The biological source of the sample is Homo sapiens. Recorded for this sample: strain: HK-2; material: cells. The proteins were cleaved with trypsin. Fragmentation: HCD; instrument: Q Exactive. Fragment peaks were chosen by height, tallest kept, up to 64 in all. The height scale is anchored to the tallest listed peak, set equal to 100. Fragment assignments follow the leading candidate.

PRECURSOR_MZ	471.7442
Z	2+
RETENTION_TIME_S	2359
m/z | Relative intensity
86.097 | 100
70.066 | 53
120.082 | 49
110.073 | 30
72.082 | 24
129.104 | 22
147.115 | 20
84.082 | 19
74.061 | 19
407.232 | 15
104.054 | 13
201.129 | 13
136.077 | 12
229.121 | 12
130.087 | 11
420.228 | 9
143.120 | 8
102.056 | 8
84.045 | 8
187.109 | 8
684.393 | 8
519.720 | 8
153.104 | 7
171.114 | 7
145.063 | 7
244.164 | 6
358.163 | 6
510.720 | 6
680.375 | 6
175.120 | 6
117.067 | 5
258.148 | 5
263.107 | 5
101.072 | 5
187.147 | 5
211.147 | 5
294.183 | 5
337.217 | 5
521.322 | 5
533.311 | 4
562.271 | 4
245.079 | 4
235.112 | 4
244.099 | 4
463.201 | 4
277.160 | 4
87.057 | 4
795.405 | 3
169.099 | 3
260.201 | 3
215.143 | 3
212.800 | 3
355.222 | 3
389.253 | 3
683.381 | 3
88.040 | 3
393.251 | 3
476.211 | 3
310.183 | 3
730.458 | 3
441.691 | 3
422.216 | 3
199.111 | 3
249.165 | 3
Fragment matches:
| m/z | ion |
|---|---|
| 86.097 | imm(L/I) |
| 120.082 | imm(F) |
| 74.061 | imm(T) |
| 420.228 | y4 |
| 680.375 | y6 |
| 175.120 | y1 |
| 258.148 | y5-18^2 |
| 263.107 | b2 |
| 533.311 | y5 |
| 235.112 | a2 |
| 795.405 | y7 |
| 88.040 | imm(D) |
First choice: FDFISGTR 75%
Neutral mass: 941.474 Da